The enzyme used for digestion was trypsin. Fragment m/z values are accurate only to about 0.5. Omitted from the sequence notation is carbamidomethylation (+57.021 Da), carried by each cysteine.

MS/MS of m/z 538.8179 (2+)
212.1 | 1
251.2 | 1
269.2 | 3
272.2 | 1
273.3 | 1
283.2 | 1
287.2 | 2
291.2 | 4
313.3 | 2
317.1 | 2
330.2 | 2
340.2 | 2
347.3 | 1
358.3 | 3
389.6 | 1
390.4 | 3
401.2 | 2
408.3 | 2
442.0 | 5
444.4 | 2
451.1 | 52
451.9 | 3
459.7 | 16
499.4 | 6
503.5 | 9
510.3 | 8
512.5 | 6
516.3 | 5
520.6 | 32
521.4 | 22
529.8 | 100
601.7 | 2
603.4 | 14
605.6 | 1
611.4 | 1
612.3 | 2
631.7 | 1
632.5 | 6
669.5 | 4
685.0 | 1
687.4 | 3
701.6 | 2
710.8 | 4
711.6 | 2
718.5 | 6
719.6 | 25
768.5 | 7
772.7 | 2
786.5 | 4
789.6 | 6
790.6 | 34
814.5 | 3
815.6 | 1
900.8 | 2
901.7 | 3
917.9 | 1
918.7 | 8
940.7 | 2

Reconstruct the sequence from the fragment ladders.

The precursor is at m/z 538.8179, its charge is 2+, and its neutral mass is 1075.621 Da.

y ladder, read from the C-terminal end, beginning with water plus a proton (19.018):
y 291.2: +272.2 = an open gap
y 390.4: +99.2 = V
y 503.5: +113.1 = L/I
y 632.5: +129.0 = E
y 719.6: +87.1 = S
y 790.6: +71.0 = A
y 918.7: +128.1 = K/Q
Delta (MH+ - last y): 157.9 = possibly A + S, or G + T (order not shown)

From a start of one proton (1.007), the b ions read from the N-terminal end:
b 287.2: +286.2 = an open gap
b 358.3: +71.1 = A
b 687.4: +329.1 = an open gap
b 786.5: +99.1 = V
From the end of the b ladder to the whole peptide (MH+, less water): 272.1 = an open gap

The steps fix (157.9 Da)(K/Q)ASELV(272.2 Da), where a mass stands for residues that they leave open. Mass does not tell L from I, so L stands for either.

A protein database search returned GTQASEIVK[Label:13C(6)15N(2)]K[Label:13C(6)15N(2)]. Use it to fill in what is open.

157.9 Da is GT, whose residues add up to 158.069.
272.2 Da is K[Label:13C(6)15N(2)]K[Label:13C(6)15N(2)], whose residues add up to 272.218.
Its calculated mass is 1075.621 Da, and the precursor gives 1075.621.

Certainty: very strong, 99%
Annotation: 269.2 = b3-H2O, 287.2 = b3, 291.2 = y2, 330.2 = a4, 340.2 = b4-H2O, 358.3 = b4, 390.4 = y3, 451.1 = y8-H2O²⁺, 459.7 = y8²⁺, 503.5 = y4, 529.8 = prec-H2O²⁺, 632.5 = y5, 669.5 = b7-H2O, 687.4 = b7, 719.6 = y6, 768.5 = b8-H2O, 786.5 = b8, 790.6 = y7, 901.7 = y8-NH3, 918.7 = y8